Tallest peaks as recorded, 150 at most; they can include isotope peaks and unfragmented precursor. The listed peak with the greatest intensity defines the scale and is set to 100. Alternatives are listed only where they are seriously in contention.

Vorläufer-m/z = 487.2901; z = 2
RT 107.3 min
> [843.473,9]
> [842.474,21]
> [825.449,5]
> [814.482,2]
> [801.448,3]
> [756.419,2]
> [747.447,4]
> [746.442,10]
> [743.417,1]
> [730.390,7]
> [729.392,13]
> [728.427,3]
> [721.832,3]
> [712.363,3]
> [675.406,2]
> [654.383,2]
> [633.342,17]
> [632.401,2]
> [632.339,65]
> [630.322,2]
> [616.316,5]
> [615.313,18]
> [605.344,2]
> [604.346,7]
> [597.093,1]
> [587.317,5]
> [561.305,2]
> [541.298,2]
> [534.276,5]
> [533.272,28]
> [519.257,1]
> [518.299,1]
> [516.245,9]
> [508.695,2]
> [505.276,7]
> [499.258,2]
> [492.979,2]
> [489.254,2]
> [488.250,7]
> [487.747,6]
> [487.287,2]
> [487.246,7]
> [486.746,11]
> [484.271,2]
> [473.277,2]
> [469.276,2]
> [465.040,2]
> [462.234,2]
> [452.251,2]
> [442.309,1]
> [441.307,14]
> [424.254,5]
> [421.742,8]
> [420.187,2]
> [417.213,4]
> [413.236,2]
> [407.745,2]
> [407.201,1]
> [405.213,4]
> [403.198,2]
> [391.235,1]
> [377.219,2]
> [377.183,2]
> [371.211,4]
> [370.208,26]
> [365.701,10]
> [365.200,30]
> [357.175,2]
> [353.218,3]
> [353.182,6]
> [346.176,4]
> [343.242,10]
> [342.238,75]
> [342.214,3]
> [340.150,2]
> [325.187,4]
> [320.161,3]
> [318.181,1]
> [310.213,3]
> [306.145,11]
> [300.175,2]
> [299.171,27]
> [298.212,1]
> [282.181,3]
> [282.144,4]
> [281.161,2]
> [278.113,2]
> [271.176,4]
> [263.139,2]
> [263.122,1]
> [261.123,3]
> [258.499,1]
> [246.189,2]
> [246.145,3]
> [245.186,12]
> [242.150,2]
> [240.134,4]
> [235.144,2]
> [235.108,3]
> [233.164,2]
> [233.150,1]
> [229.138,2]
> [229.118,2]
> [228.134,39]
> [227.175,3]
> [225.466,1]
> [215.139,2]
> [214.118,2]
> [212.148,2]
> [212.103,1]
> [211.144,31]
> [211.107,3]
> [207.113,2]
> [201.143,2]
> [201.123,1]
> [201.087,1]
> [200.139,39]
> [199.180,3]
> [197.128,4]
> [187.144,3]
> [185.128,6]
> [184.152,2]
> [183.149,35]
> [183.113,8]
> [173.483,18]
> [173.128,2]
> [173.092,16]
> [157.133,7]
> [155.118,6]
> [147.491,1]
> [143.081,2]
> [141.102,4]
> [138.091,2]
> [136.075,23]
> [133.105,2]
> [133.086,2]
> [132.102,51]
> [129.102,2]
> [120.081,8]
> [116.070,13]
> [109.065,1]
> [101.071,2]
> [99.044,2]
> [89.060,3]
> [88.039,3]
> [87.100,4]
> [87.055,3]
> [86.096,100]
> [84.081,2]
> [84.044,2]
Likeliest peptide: NLAAYVPLL
P(correct): 99%
Lower-ranked matches: none
Modifications: none
Calculated mass: 972.5644 Da
Precursor error: +1.3 ppm
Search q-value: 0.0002
Protein match: Tuberin (TSC2, P49815)
Residues: 1182-1190
Neutral mass: 972.566 Da
Order not shown by the fragments: N1-L2
Labelled peaks:
imm L/I	86.096
a1	87.055
imm L/I M+1	87.100
y1	132.102
y1 M+1	133.105
imm Y	136.075
int AA	143.081
int LA-CO	157.133
int PL-CO	183.149
int PL-CO M+1	184.152
int LA	185.128
int VP	197.128
a2	200.139
a2 M+1	201.143
int AY-CO	207.113
b2-NH3	211.107
int PL	211.144
int PL M+1	212.148
y2-H2O	227.175
b2	228.134
b2 M+1	229.138
int AY	235.108
int YV-CO	235.144
y2	245.186
y2 M+1	246.189
int YV	263.139
a3	271.176
b3-H2O	281.161
b3-NH3	282.144
b3	299.171
b3 M+1	300.175
int AAY	306.145
int VPL	310.213
a4	342.214
y3	342.238
y3 M+1	343.242
b4-NH3	353.182
b4	370.208
b4 M+1	371.211
int AAYV	405.213
y4	441.307
y4 M+1	442.309
int YVPL	473.277
prec²⁺	487.287
a5	505.276
b5-NH3	516.245
b5	533.272
b5 M+1	534.276
a6	604.346
b6-NH3	615.313
b6-NH3 M+1	616.316
b6	632.339
b6 M+1	633.342
y6	675.406
b7-NH3	712.363
b7	729.392
b7 M+1	730.390
y7	746.442
y7 M+1	747.447
a8	814.482
b8-NH3	825.449
b8	842.474
b8 M+1	843.473

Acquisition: Biological source: Homo sapiens. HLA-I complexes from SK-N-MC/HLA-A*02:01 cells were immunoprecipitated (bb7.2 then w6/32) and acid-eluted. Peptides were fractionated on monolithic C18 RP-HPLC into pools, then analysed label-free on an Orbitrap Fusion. The sample: run type: fraction series; strain: SK-N-MC expressing HLA-A*02:01; material: cells; health: Ewing sarcoma; treatment: interferon gamma; dose: 100 IU/mL; time: 24 h; extract: HLA class I peptides (bb7.2 immunoprecipitation); fraction: 9. Data were acquired on peptides that had not been treated with a protease. Mass spectrometer Orbitrap Fusion, fragmentation HCD.